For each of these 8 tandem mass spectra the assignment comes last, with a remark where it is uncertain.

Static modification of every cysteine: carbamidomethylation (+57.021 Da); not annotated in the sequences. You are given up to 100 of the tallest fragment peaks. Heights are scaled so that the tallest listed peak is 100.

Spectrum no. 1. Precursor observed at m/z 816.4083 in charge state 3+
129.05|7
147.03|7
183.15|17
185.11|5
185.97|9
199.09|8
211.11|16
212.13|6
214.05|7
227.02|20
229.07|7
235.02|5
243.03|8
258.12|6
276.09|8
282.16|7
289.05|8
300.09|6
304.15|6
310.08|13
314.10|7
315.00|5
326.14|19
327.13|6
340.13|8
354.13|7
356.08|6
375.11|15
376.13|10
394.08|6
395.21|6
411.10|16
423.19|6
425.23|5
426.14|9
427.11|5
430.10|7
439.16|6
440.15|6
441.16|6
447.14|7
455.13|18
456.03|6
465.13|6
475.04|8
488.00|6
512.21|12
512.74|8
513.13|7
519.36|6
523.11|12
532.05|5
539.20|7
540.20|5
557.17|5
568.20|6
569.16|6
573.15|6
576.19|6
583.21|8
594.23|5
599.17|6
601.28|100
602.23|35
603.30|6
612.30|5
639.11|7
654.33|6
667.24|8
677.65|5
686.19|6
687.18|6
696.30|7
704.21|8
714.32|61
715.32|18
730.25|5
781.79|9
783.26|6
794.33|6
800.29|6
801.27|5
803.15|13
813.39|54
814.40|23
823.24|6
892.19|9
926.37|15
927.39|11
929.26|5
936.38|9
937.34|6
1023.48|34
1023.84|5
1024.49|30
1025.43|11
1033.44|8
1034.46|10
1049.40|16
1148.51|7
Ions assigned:
147.03: y1 +K
276.09: y2 +E
375.11: y3 +V
601.28: y5 +PE
714.32: y6 +L
813.39: y7 +V
926.37: y8 +L
1023.48: y9 +P
512.21: y9++
243.03: b3 +GGQ
300.09: b4 +G
557.17: b6 +QE
704.21: b7 +F
129.05: y1-H2O
583.21: y5-H2O
696.30: y6-H2O
411.10: b5-NH3
686.19: b7-H2O
687.18: b7-NH3
800.29: b8-NH3
602.23: y5 iso1
715.32: y6 iso1
814.40: y7 iso1
First choice: GGQGQEFLDFSSGNPLVLPEVEK
How sure: 0.99
Close rivals: n/a
Chemical formula: C109H167N27O37
Calculated mass: 2446.2016 Da

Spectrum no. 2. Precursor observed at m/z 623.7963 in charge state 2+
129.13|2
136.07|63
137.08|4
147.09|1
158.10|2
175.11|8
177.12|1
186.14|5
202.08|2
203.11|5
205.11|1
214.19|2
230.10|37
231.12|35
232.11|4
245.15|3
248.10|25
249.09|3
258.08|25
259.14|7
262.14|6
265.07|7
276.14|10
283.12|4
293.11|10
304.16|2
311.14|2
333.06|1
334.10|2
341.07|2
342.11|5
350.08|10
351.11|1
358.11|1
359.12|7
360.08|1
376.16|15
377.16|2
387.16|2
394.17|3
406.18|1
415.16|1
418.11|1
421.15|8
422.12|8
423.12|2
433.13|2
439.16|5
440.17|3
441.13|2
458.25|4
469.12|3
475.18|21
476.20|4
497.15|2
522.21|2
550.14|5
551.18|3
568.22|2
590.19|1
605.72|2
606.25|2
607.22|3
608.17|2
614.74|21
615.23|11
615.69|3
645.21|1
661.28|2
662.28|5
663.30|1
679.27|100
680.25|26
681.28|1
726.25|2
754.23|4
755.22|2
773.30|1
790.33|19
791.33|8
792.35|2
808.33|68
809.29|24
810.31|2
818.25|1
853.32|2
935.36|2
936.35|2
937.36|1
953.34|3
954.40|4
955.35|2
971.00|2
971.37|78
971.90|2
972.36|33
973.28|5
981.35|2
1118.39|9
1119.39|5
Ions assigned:
175.11: y1 +R
262.14: y2 +S
376.16: y3 +N
475.18: y4 +V
679.27: y6 +GF
808.33: y7 +E
971.37: y8 +Y
1118.39: y9 +F
276.14: b2 +QF
439.16: b3 +Y
245.15: y2-NH3
359.12: y3-NH3
458.25: y4-NH3
662.28: y6-NH3
790.33: y7-H2O
953.34: y8-H2O
954.40: y8-NH3
258.08: b2-H2O
421.15: b3-H2O
422.12: b3-NH3
550.14: b4-H2O
607.22: b5-H2O
754.23: b6-H2O
248.10: a2
614.74: parent-H2O++
136.07: Imm-Y
360.08: y3-NH3 iso1
377.16: y3 iso1
423.12: b3-NH3 iso1
476.20: y4 iso1
663.30: y6-NH3 iso1
680.25: y6 iso1
809.29: y7 iso1
955.35: y8-NH3 iso1
1119.39: y9 iso1
First choice: QFYEGFVNSR
How sure: 0.99
Close rivals: n/a
Chemical formula: C57H79N15O17
Calculated mass: 1245.5778 Da

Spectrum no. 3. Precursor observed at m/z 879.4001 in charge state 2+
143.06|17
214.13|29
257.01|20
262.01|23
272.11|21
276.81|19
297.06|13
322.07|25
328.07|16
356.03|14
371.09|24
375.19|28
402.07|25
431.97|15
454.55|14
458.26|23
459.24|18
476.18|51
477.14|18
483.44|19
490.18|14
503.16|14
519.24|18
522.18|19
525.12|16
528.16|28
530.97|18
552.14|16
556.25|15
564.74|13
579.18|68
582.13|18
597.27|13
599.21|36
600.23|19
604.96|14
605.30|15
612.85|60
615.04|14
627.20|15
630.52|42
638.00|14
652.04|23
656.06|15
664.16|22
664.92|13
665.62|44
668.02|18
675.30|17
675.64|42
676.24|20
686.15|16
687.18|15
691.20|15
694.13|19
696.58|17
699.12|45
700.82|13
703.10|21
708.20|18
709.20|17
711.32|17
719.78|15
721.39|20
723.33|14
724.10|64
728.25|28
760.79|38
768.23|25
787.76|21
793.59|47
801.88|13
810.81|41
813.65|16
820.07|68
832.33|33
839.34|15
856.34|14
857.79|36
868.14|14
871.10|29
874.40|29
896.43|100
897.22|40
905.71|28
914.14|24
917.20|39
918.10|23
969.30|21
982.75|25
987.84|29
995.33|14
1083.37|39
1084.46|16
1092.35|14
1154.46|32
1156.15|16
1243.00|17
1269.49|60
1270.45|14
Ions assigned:
599.21: y4
728.25: y5 +E
856.34: y6 +Q
969.30: y7 +L
1083.37: y8 +N
1154.46: y9 +A
1269.49: y10 +D
699.12: y11++ +Q
214.13: b2 +VN
675.30: b6
600.23: y4 iso1
1084.46: y8 iso1
1270.45: y10 iso1
First choice: VNFQDANLQETYCR
How sure: 0.99
Close rivals: n/a
Chemical formula: C74H112N22O26S
Calculated mass: 1756.7839 Da

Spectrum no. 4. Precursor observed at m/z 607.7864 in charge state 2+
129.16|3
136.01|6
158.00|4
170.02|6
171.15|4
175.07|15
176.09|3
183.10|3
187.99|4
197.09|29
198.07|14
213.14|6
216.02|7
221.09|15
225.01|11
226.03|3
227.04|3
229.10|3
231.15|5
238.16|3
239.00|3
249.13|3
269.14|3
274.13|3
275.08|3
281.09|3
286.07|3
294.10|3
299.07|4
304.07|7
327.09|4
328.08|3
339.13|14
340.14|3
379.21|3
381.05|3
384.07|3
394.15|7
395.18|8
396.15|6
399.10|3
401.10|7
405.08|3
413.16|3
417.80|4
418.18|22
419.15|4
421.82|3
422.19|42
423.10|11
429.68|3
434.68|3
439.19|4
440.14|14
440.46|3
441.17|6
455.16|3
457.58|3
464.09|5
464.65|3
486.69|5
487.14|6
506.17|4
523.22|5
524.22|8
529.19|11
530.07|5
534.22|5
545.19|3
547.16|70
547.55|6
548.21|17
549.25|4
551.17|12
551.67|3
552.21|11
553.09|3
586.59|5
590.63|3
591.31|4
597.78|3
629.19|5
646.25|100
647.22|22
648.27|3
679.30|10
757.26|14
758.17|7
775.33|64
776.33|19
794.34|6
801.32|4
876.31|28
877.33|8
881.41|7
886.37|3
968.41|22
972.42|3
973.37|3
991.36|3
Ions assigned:
175.07: y1 +R
304.07: y2 +E
418.18: y3 +N
547.16: y4 +E
646.25: y5 +V
775.33: y6 +E
876.31: y7 +T
225.01: b2 +[Gln->pyro-Glu]-QI
339.13: b3 +N
440.14: b4 +T
158.00: y1-NH3
286.07: y2-H2O
401.10: y3-NH3
529.19: y4-H2O
629.19: y5-NH3
757.26: y6-H2O
972.42: y8-H2O
422.19: b4-H2O
551.17: b5-H2O
197.09: a2
419.15: y3 iso1
647.22: y5 iso1
758.17: y6-H2O iso1
776.33: y6 iso1
877.33: y7 iso1
First choice: [Gln->pyro-Glu]-QINTEVENER
How sure: 0.99
Close rivals: n/a
Chemical formula: C49H79N15O21
Calculated mass: 1213.5575 Da

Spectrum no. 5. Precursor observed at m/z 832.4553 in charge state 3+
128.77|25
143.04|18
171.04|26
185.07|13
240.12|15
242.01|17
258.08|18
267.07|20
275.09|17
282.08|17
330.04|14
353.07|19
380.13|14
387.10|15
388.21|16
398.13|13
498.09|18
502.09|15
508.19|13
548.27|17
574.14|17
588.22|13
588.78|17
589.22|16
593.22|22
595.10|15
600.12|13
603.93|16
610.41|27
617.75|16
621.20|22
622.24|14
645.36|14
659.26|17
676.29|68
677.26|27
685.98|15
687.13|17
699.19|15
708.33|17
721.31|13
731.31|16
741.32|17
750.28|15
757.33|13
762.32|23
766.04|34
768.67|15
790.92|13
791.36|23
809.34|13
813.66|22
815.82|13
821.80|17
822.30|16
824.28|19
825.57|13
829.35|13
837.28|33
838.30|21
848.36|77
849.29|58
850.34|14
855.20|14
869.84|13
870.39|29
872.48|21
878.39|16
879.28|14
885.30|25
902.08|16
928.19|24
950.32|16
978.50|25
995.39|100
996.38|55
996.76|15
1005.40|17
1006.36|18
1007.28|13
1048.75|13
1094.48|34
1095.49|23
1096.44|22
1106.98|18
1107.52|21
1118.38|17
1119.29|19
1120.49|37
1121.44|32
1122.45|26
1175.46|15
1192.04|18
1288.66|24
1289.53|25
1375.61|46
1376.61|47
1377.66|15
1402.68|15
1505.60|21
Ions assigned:
275.09: y2 +KK
388.21: y3 +L
589.22: y5 +SN
676.29: y6 +S
791.36: y7 +D
848.36: y8 +G
995.39: y9 +F
1094.48: y10 +V
1375.61: y13 +PAL
821.80: y15++ +HE
878.39: y16++ +L
1106.98: y20++
1192.04: y22++ +GI
171.04: b2 +LG
741.32: b7
1120.49: b10 +LHE
1288.66: b12 +PA
824.28: b15++ +LVF
258.08: y2-NH3
659.26: y6-NH3
837.28: b8-NH3
143.04: a2
677.26: y6 iso1
838.30: b8-NH3 iso1
996.38: y9 iso1
1095.49: y10 iso1
1121.44: b10 iso1
1376.61: y13 iso1
First choice: LGISEIQLHEPALVFGDSSNLKK
How sure: 0.99
Close rivals: n/a
Chemical formula: C112H183N29O35
Calculated mass: 2494.3431 Da

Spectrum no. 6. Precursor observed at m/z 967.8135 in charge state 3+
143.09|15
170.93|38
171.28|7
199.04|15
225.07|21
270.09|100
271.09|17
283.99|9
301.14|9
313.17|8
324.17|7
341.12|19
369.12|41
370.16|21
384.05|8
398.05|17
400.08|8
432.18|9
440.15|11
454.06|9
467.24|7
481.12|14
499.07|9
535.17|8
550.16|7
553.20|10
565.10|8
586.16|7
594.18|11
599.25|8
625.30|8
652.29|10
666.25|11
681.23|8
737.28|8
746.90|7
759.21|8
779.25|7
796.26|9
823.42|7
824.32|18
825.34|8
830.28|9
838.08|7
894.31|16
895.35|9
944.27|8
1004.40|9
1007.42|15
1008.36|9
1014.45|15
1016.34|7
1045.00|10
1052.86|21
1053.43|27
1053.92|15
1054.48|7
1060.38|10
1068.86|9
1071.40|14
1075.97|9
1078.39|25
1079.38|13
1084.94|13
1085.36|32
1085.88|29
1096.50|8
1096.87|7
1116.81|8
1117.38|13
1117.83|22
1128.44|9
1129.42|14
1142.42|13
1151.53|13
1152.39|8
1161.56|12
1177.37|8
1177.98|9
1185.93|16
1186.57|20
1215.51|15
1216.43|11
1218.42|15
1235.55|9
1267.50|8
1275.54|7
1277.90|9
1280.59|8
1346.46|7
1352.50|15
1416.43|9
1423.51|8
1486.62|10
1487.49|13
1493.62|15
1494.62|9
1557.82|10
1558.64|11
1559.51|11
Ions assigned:
1071.40: y9
1142.42: y10 +A
1004.40: y19++
1068.86: y20++ +E
1117.38: y21++ +P
1267.50: y24++ +VNS
170.93: b2 +GI
270.09: b3 +V
369.12: b4 +V
1280.59: b13
1493.62: b16 +AAA
1053.43: y9-H2O
652.29: b7-NH3
143.09: a2
1494.62: b16 iso1
First choice: GIVVVNSPEGNTIAAAEHALAM[Oxidation]M[Oxidation]LSMSR
How sure: 0.45
Close rivals: GIVVVNSPEGNTIAAAEHALAM[Oxidation]MLSM[Oxidation]SR - 0.25; GIVVVNSPEGNTIAAAEHALAMM[Oxidation]LSM[Oxidation]SR - 0.20

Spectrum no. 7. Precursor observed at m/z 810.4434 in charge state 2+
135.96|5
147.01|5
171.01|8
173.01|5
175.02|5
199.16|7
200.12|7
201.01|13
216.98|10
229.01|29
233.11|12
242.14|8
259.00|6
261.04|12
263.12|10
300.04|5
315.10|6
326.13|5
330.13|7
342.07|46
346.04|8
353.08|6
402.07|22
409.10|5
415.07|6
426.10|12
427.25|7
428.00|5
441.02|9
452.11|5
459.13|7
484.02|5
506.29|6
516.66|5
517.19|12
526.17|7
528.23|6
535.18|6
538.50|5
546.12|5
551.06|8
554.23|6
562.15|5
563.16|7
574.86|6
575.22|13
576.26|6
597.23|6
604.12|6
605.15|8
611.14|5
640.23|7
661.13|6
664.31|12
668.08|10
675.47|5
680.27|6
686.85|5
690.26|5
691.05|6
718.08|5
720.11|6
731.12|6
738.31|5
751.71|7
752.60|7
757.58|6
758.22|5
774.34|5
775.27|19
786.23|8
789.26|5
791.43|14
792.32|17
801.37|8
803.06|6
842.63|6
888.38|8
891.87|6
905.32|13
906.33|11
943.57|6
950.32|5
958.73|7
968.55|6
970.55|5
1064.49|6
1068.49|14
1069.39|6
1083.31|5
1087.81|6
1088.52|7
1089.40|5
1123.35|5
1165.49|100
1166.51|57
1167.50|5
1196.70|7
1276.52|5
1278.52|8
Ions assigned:
175.02: y1 +R
402.07: y3 +LN
517.19: y4 +D
664.31: y5 +F
792.32: y6 +Q
905.32: y7 +L
1068.49: y8 +Y
1165.49: y9 +P
1278.52: y10 +L
229.01: b2 +ID
342.07: b3 +L
774.34: y6-H2O
775.27: y6-NH3
888.38: y7-NH3
201.01: a2
801.37: parent-H2O++
135.96: Imm-Y
1069.39: y8 iso1
1166.51: y9 iso1
First choice: IDLLPYLQFDLNR
How sure: 0.99
Close rivals: n/a
Chemical formula: C76H118N18O21
Calculated mass: 1618.8719 Da

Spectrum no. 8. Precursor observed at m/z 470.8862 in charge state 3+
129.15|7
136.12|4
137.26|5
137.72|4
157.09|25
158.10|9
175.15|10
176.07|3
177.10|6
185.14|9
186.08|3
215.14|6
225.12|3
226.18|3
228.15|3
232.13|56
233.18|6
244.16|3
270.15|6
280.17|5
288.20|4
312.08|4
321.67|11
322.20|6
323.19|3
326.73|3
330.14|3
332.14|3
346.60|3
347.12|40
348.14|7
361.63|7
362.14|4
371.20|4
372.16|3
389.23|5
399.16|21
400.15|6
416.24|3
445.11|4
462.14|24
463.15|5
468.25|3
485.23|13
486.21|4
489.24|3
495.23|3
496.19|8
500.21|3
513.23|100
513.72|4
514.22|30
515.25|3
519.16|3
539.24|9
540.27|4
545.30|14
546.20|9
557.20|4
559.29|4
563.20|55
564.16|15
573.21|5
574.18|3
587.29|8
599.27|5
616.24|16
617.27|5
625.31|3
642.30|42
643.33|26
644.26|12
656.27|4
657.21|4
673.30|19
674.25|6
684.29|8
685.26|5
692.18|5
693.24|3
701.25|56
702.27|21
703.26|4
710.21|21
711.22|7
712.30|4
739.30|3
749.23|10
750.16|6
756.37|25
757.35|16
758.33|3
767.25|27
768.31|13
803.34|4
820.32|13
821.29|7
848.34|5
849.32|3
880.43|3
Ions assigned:
175.15: y1 +R
232.13: y2 +G
347.12: y3 +D
462.14: y4 +D
563.20: y5 +T
710.21: y6 +F
767.25: y7 +G
270.15: b2 +RL
399.16: b3 +E
513.23: b4 +N
701.25: b6 +MG
848.34: b7 +F
157.09: y1-H2O
749.23: y7-H2O
495.23: b4-H2O
496.19: b4-NH3
684.29: b6-NH3
371.20: a3
485.23: a4
616.24: a5
400.15: b3 iso1
463.15: y4 iso1
564.16: y5 iso1
702.27: b6 iso1
711.22: y6 iso1
750.16: y7-H2O iso1
768.31: y7 iso1
First choice: RLENMGFTDDGR
How sure: 0.99
Close rivals: n/a
Chemical formula: C57H91N19O21S
Calculated mass: 1409.6358 Da

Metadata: The material is from Trichodesmium erythraeum IMS101. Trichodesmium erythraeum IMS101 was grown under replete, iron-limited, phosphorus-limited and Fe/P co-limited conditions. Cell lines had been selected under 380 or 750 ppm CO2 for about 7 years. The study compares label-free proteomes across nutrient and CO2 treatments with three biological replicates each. The sample: strain: IMS101. Enzyme: trypsin. Recorded on Orbitrap Fusion. Fragment tolerance: 0.5 m/z.